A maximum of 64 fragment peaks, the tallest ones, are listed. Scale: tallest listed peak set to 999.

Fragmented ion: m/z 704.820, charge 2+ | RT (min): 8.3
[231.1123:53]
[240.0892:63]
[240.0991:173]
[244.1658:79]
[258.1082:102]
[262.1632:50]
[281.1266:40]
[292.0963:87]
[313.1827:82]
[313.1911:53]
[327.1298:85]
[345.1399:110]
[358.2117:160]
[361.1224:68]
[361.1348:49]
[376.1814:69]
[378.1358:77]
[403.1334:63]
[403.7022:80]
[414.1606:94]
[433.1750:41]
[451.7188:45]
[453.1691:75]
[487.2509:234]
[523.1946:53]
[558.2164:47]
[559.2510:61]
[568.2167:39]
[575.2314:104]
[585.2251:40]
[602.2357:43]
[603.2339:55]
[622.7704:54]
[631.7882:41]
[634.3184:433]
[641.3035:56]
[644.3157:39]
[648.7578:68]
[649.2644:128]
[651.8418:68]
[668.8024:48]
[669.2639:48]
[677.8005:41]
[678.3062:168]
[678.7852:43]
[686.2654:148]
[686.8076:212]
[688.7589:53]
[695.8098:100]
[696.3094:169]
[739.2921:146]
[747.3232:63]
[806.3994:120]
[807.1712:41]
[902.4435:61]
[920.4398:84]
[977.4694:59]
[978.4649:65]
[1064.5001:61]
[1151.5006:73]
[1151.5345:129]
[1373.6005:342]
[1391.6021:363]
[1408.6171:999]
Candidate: EQSSGNTAFENPK
Confidence: 0.99
Calculated mass: 1407.6266 Da
Bonds covered: 9 of 12
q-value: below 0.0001
From protein: Ammonia transport outward protein 2 (ATO2, P32907)
Protein's organism: Saccharomyces cerevisiae
Matched peaks:
b2-18	240.10
y2	244.17
b2	258.11
b3-18	327.13
b3	345.14
y3	358.21
y7^2	403.70
b4-18	414.16
y8-18^2	451.72
y4	487.25
b6-18	585.23
b6	603.23
y12-17^2	631.79
y5	634.32
b7-18	686.27
precursor-18^2	695.81
precursor-17^2	696.31
y7	806.40
y8-18	902.44
y8	920.44
y9	977.47
y9 M+1	978.46
y10	1064.50
y11	1151.53

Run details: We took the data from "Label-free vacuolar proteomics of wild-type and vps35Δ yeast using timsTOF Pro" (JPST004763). Sample organism: Saccharomyces cerevisiae. Vacuoles were isolated from wild-type and vps35 deletion Saccharomyces cerevisiae grown to stationary phase and analysed by label-free proteomics. The aim was to identify retromer cargoes that accumulate in vacuoles when the retromer subunit Vps35 is missing. Recorded for this sample: strain: BY4741; material: isolated vacuoles; genotype: vps35 deletion; time: stationary phase. The proteins underwent trypsin digestion. Instrument = timsTOF Pro.